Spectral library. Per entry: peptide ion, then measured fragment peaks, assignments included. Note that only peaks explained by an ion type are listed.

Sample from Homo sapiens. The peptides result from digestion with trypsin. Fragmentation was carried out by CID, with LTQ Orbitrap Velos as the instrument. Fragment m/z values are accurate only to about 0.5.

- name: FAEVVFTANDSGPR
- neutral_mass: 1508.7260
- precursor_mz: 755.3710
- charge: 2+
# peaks
(219.03,5) b2;
(272.30,9) y2;
(329.18,13) y3;
(348.23,16) b3;
(416.37,18) y4;
(419.31,15) a4;
(447.18,33) b4;
(518.24,18) a5;
(531.21,15) y5;
(546.25,43) b5;
(547.42,11) b5 isotope;
(645.26,41) y6;
(646.26,14) y6 isotope;
(693.35,36) b6;
(694.40,7) b6 isotope;
(716.37,53) y7;
(717.36,10) y7 isotope;
(776.41,11) b7-H2O;
(794.46,14) b7;
(817.34,61) y8;
(818.51,19) y8 isotope;
(865.42,16) b8;
(866.56,7) b8 isotope;
(946.40,16) y9-H2O;
(964.42,100) y9;
(965.47,44) y9 isotope;
(1063.58,48) y10;
(1064.65,14) y10 isotope;
(1094.41,8) b10;
(1095.56,7) b10 isotope;
(1181.71,8) b11;
(1182.76,6) b11 isotope
How sure: 0.99